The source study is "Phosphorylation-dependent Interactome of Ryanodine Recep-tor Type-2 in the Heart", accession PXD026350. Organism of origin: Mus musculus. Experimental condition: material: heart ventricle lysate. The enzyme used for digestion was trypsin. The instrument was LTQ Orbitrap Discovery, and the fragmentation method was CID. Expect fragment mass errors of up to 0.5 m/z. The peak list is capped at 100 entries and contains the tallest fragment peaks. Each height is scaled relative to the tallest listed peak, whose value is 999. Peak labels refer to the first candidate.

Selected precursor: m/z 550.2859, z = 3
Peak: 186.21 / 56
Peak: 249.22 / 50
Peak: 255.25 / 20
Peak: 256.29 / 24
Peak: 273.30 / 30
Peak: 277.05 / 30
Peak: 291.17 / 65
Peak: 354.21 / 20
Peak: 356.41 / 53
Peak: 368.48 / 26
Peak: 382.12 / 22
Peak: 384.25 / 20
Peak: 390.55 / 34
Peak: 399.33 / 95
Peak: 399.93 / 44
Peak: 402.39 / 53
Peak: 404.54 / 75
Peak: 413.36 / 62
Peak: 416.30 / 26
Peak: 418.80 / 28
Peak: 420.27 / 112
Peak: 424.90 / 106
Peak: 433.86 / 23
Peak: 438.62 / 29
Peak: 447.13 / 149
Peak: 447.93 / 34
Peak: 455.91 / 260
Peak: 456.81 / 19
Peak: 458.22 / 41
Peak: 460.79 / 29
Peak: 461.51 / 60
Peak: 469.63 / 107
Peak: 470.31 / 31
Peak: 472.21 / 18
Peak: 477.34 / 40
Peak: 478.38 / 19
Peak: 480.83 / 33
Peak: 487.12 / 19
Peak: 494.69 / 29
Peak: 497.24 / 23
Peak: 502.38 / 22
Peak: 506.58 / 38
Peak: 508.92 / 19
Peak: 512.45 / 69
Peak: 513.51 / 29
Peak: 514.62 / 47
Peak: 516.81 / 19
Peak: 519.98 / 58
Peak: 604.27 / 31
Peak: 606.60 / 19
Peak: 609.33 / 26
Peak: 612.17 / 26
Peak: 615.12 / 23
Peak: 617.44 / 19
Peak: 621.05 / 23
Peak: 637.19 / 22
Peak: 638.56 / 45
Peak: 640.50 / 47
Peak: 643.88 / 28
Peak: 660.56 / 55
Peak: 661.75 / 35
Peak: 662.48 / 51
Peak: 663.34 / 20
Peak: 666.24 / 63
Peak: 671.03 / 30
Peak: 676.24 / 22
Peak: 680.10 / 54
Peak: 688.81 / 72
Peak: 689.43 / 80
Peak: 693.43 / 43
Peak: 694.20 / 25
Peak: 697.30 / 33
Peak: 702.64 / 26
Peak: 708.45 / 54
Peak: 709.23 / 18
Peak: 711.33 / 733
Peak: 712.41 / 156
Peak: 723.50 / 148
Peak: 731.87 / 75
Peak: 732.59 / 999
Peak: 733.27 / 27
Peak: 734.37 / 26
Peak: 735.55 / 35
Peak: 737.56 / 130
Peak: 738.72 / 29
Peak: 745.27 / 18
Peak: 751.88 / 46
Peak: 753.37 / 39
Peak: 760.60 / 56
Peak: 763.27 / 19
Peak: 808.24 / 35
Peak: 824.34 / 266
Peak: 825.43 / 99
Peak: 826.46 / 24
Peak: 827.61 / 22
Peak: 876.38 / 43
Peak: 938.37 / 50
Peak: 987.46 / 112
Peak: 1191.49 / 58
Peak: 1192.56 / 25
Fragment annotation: 732.59 -> y(13)²⁺; 711.33 -> y(6); 824.34 -> y(7); 712.41 -> y(6) isotope; 723.50 -> y(13)-H2O²⁺; 987.46 -> y(8); 420.27 -> y(4); 469.63 -> b(8)²⁺; 688.81 -> y(12)²⁺; 291.17 -> y(3); 1191.49 -> y(10); 186.21 -> b(1); 751.88 -> b(13)²⁺; 458.22 -> b(4); 1192.56 -> y(10) isotope; 497.24 -> b(5)-H2O
Top candidate: (cam)-KSGKGFYIYQEGSK
Certainty: favoured
Other contenders: K(cam)SGKGFYIYQEGSK, outside chance
Species: Mus musculus